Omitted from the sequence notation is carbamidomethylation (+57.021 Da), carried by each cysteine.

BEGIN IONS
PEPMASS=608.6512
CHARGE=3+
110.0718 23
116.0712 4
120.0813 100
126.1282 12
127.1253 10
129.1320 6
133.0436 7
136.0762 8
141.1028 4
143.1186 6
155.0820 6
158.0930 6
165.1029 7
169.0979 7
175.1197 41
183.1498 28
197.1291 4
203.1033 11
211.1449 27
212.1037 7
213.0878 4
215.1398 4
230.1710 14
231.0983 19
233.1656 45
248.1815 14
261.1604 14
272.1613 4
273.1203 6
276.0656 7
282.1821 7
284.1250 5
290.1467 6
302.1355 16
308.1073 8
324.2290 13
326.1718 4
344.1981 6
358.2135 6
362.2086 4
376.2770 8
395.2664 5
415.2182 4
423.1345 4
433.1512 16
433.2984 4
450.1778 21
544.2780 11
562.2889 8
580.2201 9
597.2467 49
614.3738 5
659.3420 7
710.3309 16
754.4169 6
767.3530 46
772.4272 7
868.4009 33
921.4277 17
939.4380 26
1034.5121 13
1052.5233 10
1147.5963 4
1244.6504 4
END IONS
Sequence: FLTEAPLLATGLFCN[+0.9840]R
Chance of being right: 0.99
PTMs: deamidation on N15 | Monoisotopic mass: 1822.9288 Da | Mass error: +1.7 ppm | Backbone bonds with an ion: 13 of 15 | From protein: Glucagon-like peptide 1 receptor (Glp1r, O35659) | Position in protein: 49-64 | Species: Mus musculus | Residues the ladder does not order: F1-L2, E4-A5
Annotated peaks:
* 175.1197 = y1 +R
* 290.1467 = y2 +N[+0.9840]
* 450.1778 = y3 +C
* 597.2467 = y4 +F
* 710.3309 = y5 +L
* 767.3530 = y6 +G
* 868.4009 = y7 +T
* 939.4380 = y8 +A
* 1052.5233 = y9 +L
* 261.1604 = b2 +FL
* 362.2086 = b3 +T
* 562.2889 = b5 +EA
* 659.3420 = b6 +P
* 772.4272 = b7 +L
* 158.0930 = y1-17
* 273.1203 = y2-17
* 433.1512 = y3-17
* 580.2201 = y4-17
* 921.4277 = y8-18
* 1034.5121 = y9-18
* 1147.5963 = y10-18
* 1244.6504 = y11-18
* 344.1981 = b3-18
* 544.2780 = b5-18
* 754.4169 = b7-18
* 233.1656 = a2
* 141.1028 = int AP-28
* 169.0979 = int AP
* 183.1498 = int PL-28
* 197.1291 = int LT-18
* 203.1033 = int TE-28
* 211.1449 = int PL
* 213.0878 = int TE-18
* 215.1398 = int LT
* 231.0983 = int TE
* 272.1613 = int TGL
* 276.0656 = int CN[+0.9840]
* 282.1821 = int APL
* 284.1250 = int TEA-18
* 302.1355 = int TEA
* 308.1073 = int FC
* 324.2290 = int PLL
* 395.2664 = int APLL
* 415.2182 = int LTEA
* 423.1345 = int FCN[+0.9840]
* 120.0813 = imm. F
* 133.0436 = imm. C(cam)

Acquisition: Sample organism: Mus musculus.